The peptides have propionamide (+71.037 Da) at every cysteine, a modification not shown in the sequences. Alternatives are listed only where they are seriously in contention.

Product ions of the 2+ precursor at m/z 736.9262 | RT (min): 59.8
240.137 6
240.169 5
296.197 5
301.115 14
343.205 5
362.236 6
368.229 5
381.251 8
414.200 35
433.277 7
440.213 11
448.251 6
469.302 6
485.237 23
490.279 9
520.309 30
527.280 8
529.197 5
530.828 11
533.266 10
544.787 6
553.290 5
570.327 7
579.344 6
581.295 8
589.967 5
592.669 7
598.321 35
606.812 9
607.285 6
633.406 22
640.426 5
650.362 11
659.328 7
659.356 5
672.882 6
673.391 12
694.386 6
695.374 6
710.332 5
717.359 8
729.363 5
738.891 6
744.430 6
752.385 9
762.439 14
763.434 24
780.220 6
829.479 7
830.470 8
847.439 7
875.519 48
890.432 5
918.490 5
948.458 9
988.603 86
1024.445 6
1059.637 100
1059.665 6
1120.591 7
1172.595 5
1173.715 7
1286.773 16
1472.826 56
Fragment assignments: y10 = 1059.637, y9 = 988.603, p = 1472.826, y8 = 875.519, b4 = 414.200, b6 = 598.321, y5 = 520.309, b5 = 485.237, y12 = 1286.773, b3 = 301.115, y7 = 762.439, b6-17 = 581.295, a6 = 570.327, y4 = 433.277, int. LLEL = 469.302, y3 = 362.236, b7-17 = 694.386, y7-18 = 744.430
Plausible peptides:
* DANIALLELSASKK (99%)
Modifications: none
Chemical formula: C64H113N17O22
Theoretical neutral mass: 1471.8246 Da
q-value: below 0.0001
Species: Homo sapiens
Stretches of unproven order: D1-A2, E8-L9, S12-K14

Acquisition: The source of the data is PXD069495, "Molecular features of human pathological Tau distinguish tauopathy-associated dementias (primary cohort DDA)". organism=Homo sapiens. Cortex homogenised, sarkosyl-insoluble fraction isolated by ultracentrifugation, FASP trypsin digestion with acrylamide alkylation, C18 desalting; nanoElute C18 90 min gradient on timsTOF Pro in DDA-PASEF mode. Experimental condition: material: cerebral cortex; clinical group: Alzheimer disease; extract: sarkosyl-insoluble fraction. For digestion, trypsin was used. Which instrument? timsTOF Pro.